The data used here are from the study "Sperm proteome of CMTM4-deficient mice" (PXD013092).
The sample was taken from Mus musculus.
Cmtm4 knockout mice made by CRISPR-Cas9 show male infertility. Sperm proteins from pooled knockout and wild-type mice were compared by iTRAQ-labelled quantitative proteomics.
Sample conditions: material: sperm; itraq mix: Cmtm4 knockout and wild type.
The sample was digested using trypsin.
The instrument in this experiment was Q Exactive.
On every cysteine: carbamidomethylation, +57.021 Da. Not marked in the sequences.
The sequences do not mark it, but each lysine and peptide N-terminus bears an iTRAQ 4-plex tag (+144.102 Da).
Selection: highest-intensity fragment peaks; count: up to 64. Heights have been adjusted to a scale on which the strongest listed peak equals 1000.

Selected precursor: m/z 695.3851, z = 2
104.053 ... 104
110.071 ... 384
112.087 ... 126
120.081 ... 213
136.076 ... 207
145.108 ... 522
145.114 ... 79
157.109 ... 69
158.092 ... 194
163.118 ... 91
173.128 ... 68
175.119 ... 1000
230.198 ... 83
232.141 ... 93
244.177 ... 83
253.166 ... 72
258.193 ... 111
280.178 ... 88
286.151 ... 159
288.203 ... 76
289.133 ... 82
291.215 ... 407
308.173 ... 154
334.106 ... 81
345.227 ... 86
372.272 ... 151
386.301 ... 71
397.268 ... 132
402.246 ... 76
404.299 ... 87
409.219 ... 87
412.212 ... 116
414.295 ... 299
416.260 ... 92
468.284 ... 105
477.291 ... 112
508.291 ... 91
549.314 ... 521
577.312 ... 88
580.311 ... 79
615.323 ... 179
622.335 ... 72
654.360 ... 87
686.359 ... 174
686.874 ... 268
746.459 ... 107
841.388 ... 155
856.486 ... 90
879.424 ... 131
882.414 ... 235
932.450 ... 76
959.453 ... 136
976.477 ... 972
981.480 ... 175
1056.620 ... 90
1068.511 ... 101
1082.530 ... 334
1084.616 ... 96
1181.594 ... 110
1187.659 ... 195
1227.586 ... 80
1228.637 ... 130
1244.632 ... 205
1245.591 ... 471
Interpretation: LRPPIMTMMR (confidence 0.99)
Mods: only the fixed ones
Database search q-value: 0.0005
From protein: Lanosterol 14-alpha demethylase (Cyp51a1, Q8K0C4)
Position in protein: 373-382
Organism: Mus musculus
Explained peaks:
- 175.119: y1+
- 879.424: y7+
- 976.477: y8+
- 258.193: b1+
- 414.295: b2+
- 477.291: b7++
- 1084.616: b8+
- 157.109: y1-H2O+
- 158.092: y1-NH3+
- 289.133: y2-NH3+
- 959.453: y8-NH3+
- 397.268: b2-NH3+
- 468.284: b7-H2O++
- 230.198: a1+
- 386.301: a2+
- 1056.620: a8+
- 686.874: p-NH3++
- 104.053: M immonium
- 112.087: R-NH3 immonium
- 145.108: whole tag